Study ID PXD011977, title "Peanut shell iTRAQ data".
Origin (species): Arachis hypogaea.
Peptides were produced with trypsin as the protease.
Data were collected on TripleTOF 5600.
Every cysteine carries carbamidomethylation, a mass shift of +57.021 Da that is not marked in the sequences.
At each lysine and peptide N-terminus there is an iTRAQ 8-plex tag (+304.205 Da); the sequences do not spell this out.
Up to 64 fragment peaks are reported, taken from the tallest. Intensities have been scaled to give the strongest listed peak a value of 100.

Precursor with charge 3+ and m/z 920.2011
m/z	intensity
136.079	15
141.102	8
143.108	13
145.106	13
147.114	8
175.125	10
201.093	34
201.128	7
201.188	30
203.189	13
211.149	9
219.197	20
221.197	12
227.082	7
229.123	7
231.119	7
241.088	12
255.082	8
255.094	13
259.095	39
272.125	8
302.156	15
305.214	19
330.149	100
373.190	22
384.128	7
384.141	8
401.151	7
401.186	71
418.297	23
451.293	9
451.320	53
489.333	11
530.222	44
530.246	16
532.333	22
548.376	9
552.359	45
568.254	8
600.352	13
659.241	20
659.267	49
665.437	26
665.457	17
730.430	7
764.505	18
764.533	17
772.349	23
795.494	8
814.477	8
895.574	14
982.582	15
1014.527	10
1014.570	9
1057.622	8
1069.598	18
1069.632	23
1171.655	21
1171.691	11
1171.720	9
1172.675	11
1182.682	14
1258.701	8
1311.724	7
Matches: {"INPTQSSLLVTEPLFTLPSIQR": "90%"}
Chemical formula: C118[13C]7H208N31[15N]O37 | Precursor error: +8.4 ppm | Share of listed intensity explained: 10% | Cleavages seen: 6 of 21 | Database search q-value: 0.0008 | Observed mass: 2757.581 Da
Marked peaks:
136.079	15	unknown
141.102	8	unknown
143.108	13	unknown
145.106	13	unknown
147.114	8	unknown
175.125	10	unknown
201.093	34	unknown
201.128	7	unknown
201.188	30	unknown
203.189	13	unknown
211.149	9	unknown
219.197	20	unknown
221.197	12	unknown
227.082	7	unknown
229.123	7	unknown
231.119	7	unknown
241.088	12	unknown
255.082	8	unknown
255.094	13	unknown
259.095	39	unknown
272.125	8	unknown
302.156	15	unknown
305.214	19	cleaved tag
330.149	100	unknown
373.190	22	unknown
384.128	7	unknown
384.141	8	unknown
401.151	7	unknown
401.186	71	unknown
418.297	23	b1
451.293	9	unknown
451.320	53	unknown
489.333	11	unknown
530.222	44	unknown
530.246	16	unknown
532.333	22	b2
548.376	9	unknown
552.359	45	unknown
568.254	8	unknown
600.352	13	y5
659.241	20	unknown
659.267	49	unknown
665.437	26	unknown
665.457	17	unknown
730.430	7	b4
764.505	18	unknown
764.533	17	unknown
772.349	23	unknown
795.494	8	unknown
814.477	8	y7
895.574	14	unknown
982.582	15	unknown
1014.527	10	unknown
1014.570	9	b7-H2O
1057.622	8	y9-NH3
1069.598	18	unknown
1069.632	23	unknown
1171.655	21	unknown
1171.691	11	y10
1171.720	9	unknown
1172.675	11	unknown
1182.682	14	unknown
1258.701	8	unknown
1311.724	7	unknown